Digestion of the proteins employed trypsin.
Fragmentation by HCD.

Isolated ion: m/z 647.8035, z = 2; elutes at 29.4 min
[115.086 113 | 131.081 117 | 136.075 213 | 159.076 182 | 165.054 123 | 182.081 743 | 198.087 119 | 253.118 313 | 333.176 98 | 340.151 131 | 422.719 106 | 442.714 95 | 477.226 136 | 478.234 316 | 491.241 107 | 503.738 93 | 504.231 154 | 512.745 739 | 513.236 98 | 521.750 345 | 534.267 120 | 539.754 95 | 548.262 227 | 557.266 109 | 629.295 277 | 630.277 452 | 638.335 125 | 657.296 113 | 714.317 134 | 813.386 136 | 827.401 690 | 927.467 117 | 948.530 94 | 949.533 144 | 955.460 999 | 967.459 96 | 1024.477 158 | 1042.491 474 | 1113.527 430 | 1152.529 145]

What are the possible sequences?
AANDREGLQSAY (0.99)

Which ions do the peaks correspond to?
955.460 b9; 182.081 y1; 512.745 b10-18^2+; 827.401 b8; 1042.491 b10; 1113.527 b11; 521.750 b10^2+; 478.234 b9^2+; 253.118 y2; 548.262 b11-18^2+; 136.075 immonium Y; 159.076 SA internal; 1024.477 b10-18; 1152.529 y10; 714.317 b7; 340.151 y3; 927.467 a9; 131.081 SA-28 internal; 115.086 a2; 657.296 b6; 557.266 b11^2+; 513.236 b10-17^2+

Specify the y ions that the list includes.
y1, y2, y3 and y10.